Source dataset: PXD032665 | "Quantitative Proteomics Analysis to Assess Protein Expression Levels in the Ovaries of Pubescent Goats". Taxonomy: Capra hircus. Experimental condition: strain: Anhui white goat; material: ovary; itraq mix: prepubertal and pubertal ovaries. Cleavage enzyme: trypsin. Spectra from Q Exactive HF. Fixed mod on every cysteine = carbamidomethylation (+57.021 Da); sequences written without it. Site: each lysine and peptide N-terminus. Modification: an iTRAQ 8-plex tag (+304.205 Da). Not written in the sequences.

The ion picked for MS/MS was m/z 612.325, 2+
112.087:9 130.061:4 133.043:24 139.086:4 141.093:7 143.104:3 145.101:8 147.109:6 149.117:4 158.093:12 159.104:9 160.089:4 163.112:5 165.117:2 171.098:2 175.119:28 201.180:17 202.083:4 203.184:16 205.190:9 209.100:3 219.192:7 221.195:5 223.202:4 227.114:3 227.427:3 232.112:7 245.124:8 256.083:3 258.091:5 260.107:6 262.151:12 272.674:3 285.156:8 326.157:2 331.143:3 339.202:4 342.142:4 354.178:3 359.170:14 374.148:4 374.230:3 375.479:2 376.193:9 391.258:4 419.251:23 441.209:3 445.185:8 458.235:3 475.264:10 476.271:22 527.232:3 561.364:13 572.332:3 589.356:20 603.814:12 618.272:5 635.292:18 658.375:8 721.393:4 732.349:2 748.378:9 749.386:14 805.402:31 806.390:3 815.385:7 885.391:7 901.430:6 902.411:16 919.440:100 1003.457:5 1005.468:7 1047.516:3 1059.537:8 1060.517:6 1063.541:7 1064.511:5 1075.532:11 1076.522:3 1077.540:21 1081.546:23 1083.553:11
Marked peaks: {"y1 +R": 175.119, "y2 +S": 262.151, "y3 +N": 376.193, "y4 +V": 475.264, "y5 +C": 635.292, "y6 +L": 748.378, "y7 +G": 805.402, "b1 +N": 419.251, "b2 +G": 476.271, "b3 +L": 589.356, "b4 +C": 749.386, "y1-NH3": 158.093, "y2-NH3": 245.124, "y3-NH3": 359.170, "y4-NH3": 458.235, "y5-NH3": 618.272, "b3-NH3": 572.332, "a1": 391.258, "a3": 561.364, "a4": 721.393, "prec-NH3 2+": 603.814, "internal GLC": 331.143, "internal CVN": 374.148, "immonium R-NH3": 112.087, "immonium C(cam)": 133.043}
Candidates: {"NGLCVNSR": "99%"}
Chemical formula: C42[13C]7H86N17[15N]O16S | Intensity explained: 41% | Bonds covered: 7 of 7 | Measured neutral mass: 1222.635 Da